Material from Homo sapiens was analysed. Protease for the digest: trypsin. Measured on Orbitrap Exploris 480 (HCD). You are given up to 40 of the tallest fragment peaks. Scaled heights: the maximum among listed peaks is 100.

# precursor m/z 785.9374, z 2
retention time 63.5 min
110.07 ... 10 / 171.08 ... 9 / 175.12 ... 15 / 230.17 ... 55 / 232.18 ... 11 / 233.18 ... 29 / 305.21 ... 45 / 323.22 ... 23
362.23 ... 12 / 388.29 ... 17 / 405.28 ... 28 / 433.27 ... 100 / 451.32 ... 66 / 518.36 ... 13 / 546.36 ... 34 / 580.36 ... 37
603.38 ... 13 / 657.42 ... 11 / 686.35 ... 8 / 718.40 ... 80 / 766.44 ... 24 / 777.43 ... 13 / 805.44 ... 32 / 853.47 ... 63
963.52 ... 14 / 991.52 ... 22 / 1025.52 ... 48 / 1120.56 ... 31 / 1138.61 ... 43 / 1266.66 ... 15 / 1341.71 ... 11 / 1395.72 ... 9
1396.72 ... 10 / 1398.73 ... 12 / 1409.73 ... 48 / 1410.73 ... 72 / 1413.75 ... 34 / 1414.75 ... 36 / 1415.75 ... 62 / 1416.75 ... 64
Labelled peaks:
451.32 → y1+
580.36 → y2+
766.44 → y3+
853.47 → y4+
1025.52 → y6+
1138.61 → y7+
433.27 → b1+
546.36 → b2+
603.38 → b3+
718.40 → b4+
805.44 → b5+
991.52 → b6+
1120.56 → b7+
405.28 → a1+
518.36 → a2+
963.52 → a6+
305.21 → whole tag
Plausible peptides: {"[+304.2071]-QIGDSWEK[+304.2071]": "very high, 99%"}
Modifications: a TMTpro tag on the N-terminus and a TMTpro tag on K8
Molecular formula: C58[13C]14H113N13[15N]4O21
Intensity explained: 54%
Backbone bonds with an ion: 7 of 7
Species: Homo sapiens
Precursor neutral mass: 1569.860 Da